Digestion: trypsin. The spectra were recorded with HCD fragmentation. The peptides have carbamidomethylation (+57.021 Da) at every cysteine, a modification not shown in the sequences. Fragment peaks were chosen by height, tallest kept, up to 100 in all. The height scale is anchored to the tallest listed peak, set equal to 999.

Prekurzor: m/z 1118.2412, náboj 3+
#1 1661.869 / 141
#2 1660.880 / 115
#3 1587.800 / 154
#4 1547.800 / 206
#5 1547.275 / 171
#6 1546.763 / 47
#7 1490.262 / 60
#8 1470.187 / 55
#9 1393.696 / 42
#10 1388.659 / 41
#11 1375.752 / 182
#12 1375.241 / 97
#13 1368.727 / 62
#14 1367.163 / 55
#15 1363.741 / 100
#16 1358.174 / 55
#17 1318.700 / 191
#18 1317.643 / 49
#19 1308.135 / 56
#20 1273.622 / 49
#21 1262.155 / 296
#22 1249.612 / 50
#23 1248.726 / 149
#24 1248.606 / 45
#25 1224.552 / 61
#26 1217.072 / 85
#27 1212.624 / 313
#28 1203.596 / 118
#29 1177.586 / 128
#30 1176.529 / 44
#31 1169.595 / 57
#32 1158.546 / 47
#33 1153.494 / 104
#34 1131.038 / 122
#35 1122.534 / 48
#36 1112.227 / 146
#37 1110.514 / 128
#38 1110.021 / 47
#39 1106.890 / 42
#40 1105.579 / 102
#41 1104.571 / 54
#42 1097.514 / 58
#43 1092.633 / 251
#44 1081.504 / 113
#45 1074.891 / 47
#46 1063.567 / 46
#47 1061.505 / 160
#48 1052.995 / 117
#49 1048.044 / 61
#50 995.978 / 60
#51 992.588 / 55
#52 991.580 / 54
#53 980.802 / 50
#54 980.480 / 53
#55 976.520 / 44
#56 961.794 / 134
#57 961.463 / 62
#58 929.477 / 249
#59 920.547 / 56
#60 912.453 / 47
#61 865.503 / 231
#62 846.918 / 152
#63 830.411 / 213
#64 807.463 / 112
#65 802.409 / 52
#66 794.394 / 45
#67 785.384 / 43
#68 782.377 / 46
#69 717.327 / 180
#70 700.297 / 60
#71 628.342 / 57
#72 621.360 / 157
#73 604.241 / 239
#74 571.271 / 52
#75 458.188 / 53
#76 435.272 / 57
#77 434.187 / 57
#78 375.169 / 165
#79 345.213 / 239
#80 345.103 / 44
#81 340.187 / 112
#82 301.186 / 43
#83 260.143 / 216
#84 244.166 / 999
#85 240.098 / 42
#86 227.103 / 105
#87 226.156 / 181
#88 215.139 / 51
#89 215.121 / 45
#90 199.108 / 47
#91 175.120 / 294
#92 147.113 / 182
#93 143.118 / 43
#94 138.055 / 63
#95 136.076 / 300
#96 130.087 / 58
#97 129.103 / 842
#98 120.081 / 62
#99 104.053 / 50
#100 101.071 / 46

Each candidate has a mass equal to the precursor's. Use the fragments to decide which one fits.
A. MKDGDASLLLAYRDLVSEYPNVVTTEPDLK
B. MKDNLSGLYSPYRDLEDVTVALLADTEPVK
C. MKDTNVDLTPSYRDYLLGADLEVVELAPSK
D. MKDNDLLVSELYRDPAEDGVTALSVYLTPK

The answer is MKDNDLLVSELYRDPAEDGVTALSVYLTPK, option D. Matching the b and y ions to the spectrum gives 5 for A, 4 for B, 4 for C and 30 for D.

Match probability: 99%
Interpreted peaks:
- 104.053: imm(M)
- 129.103: y1-H2O+
- 130.087: y1-NH3+
- 136.076: imm(Y)
- 147.113: y1+
- 199.108: int(TP)
- 215.139: int(LT)
- 226.156: y2-H2O+
- 244.166: y2+
- 260.143: b2+
- 345.103: int(DND)
- 345.213: y3+
- 375.169: b3+
- 458.188: int(DNDL)
- 604.241: b5+
- 621.360: y5+
- 700.297: b6-NH3+
- 717.327: b6+
- 802.409: a7+
- 807.463: y7+
- 830.411: b7+
- 846.918: b14++
- 912.453: b8-NH3+
- 920.547: y8+
- 929.477: b8+
- 991.580: y9+
- 992.588: y9+ M+1
- 1048.044: y19++
- 1052.995: b18++
- 1081.504: b19++
- 1092.633: y10+
- 1104.571: y20++
- 1112.227: precursor-H2O+++
- 1122.534: b20-NH3++
- 1131.038: b20++
- 1203.596: y22-H2O++
- 1212.624: y22++
- 1217.072: b22++
- 1248.726: y12+
- 1262.155: y23++
- 1273.622: b23++
- 1308.135: b24-H2O++
- 1318.700: y24++
- 1358.174: b25-NH3++
- 1363.741: y13+
- 1375.241: y25++
- 1375.752: y25++ M+1
- 1546.763: b28-NH3++
- 1547.275: y28++
- 1660.880: y16+